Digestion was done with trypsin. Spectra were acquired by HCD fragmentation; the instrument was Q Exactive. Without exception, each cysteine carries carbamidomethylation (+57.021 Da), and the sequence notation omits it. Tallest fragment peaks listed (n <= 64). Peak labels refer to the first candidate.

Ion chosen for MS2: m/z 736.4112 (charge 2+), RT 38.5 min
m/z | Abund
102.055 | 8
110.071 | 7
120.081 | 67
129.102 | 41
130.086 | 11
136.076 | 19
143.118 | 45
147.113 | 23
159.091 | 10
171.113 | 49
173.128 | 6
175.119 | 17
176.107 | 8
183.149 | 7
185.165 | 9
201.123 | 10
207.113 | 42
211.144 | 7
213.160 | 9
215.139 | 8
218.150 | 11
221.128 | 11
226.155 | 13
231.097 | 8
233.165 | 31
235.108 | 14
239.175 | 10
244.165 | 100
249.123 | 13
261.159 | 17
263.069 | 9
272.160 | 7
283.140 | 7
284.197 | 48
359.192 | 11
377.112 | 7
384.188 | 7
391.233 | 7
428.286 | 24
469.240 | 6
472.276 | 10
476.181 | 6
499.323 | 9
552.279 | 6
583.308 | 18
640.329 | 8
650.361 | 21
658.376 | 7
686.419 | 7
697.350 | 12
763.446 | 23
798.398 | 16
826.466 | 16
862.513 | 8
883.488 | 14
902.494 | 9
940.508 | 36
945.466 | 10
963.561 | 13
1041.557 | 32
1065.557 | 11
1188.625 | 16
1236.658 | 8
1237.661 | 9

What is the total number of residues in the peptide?
15 residues.

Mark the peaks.
ion	m/z
y1 +K	147.113
y2 +P	244.165
y3 +D	359.192
y4 +L	472.276
y6 +SV	658.376
y8 +PA	826.466
y9 +G	883.488
y10 +G	940.508
y11 +T	1041.557
y12 +F	1188.625
b2 +GI	171.113
b3 +I	284.197
y1-H2O	129.102
y1-NH3	130.086
y2-H2O	226.155
a2	143.118
int VL-CO	185.165
int VL	213.160
int FT-CO	221.128
int IF-CO	233.165
int FT	249.123
int IF	261.159
int GGPA	283.140
int PASVLD	583.308
imm F	120.081

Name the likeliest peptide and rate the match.
GIIFTGGPASVLDPK (99%)

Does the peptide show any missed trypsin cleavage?
No.